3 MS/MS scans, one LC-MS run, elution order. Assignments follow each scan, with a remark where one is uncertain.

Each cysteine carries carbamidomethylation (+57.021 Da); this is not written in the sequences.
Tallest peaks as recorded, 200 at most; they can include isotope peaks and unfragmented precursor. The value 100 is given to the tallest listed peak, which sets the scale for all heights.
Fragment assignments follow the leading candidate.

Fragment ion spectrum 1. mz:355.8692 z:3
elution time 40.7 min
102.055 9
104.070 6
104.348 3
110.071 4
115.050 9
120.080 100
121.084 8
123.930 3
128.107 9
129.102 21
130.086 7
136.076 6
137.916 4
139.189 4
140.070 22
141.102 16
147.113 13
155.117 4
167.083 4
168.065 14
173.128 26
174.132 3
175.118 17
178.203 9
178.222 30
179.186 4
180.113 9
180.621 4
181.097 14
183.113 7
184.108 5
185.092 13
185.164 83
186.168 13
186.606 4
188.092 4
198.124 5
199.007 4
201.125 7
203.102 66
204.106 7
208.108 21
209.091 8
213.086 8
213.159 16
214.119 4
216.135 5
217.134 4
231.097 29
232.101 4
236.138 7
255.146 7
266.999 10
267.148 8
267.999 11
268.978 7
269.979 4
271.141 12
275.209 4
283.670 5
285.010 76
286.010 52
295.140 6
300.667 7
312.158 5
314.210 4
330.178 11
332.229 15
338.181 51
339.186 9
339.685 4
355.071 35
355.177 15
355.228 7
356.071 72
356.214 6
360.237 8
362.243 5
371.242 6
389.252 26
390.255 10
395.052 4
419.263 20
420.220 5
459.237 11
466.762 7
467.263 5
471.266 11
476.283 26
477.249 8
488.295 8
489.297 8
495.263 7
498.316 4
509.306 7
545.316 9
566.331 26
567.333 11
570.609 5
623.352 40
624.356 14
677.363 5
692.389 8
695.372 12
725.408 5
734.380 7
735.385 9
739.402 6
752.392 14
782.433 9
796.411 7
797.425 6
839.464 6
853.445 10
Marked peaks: 147.113 (y1 +K) | 389.252 (y2 +K[+114.0429]) | 476.283 (y3 +S) | 623.352 (y4 +F) | 752.392 (y5 +E) | 853.445 (y6 +T) | 213.159 (b2 +LV) | 314.210 (b3 +T) | 677.363 (b6 +EFS) | 129.102 (y1-H2O) | 130.086 (y1-NH3) | 371.242 (y2-H2O) | 734.380 (y5-H2O) | 185.164 (a2) | 459.237 (int. FSK[+114.0429]-H2O) | 477.249 (int. FSK[+114.0429]) | 102.055 (immonium E) | 120.080 (immonium F) | 121.084 (immonium F isotope) | 186.168 (a2 isotope) | 390.255 (y2 isotope) | 624.356 (y4 isotope)
Possible identities:
- LVTEFSK[+114.0429]K (prob. 99%)
Mass error: -0.8 ppm | Intensity explained: 29% | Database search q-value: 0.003 | Source protein: RNA-binding protein NOB1 (NOB1, Q9ULX3) | Measured neutral mass: 1064.586 Da | Residues the ladder does not order: L1-V2

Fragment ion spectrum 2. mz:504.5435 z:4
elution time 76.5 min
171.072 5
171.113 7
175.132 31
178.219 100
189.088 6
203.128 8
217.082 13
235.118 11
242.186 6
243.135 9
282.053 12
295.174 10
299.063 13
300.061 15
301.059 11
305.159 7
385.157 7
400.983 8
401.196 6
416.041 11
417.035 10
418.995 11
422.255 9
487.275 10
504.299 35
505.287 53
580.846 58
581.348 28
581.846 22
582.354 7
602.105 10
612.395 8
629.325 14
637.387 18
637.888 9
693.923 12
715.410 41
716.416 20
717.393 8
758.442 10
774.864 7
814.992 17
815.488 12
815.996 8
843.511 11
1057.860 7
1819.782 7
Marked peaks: 715.410 (y5) | 843.511 (y6 +K) | 422.255 (y6++) | 580.846 (y9++ +GFI) | 637.387 (y10++ +L) | 693.923 (y11++ +L) | 758.442 (y12++ +E) | 814.992 (y13++ +L) | 171.113 (b2 +AV) | 629.325 (b6) | 581.348 (y9++ isotope) | 581.846 (y9++ 2nd isotope) | 637.888 (y10++ isotope) | 716.416 (y5 isotope) | 815.488 (y13++ isotope) | 815.996 (y13++ 2nd isotope)
Possible identities:
- AVSELELLGFIKPTK[+114.0429]QK (prob. 90%)
- AVSELELLGFIKPTKQK[+114.0429] (prob. 5%)
Localization is not certain.
Mass error: -0.7 ppm | Intensity explained: 39% | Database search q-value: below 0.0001 | Source protein: Origin recognition complex subunit 3 (ORC3, Q9UBD5) | Measured neutral mass: 2014.145 Da | Residues the ladder does not order: A1-V2, S3-E4, G9-I11, P13-K17

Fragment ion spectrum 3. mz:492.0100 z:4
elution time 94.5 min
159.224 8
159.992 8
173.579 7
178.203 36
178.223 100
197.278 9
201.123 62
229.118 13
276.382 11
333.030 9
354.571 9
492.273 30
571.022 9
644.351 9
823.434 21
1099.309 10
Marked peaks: 823.434 (y6) | 229.118 (b2 +DL) | 201.123 (a2)
Possible identities:
- DLLDDLKSELTGK[+114.0429]FEK (prob. 50%)
- DLLDDLKSELTGKFEK[+114.0429] (prob. 5%)
- other (prob. 45%)
Localization is not certain.
Measured neutral mass: 1964.011 Da

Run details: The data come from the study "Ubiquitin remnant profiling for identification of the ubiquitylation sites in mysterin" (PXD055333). Organism: Homo sapiens. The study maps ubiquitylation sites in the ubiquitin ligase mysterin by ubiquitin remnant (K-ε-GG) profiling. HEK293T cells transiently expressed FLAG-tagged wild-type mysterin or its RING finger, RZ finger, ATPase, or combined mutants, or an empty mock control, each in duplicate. The sample: strain: HEK293T; material: cells; genotype: mysterin RING finger mutant (H4014N) overexpression; extract: K-ε-GG ubiquitin remnant peptide enrichment. Protease used: trypsin. Fragmentation was carried out by HCD, with Orbitrap Fusion Lumos as the instrument.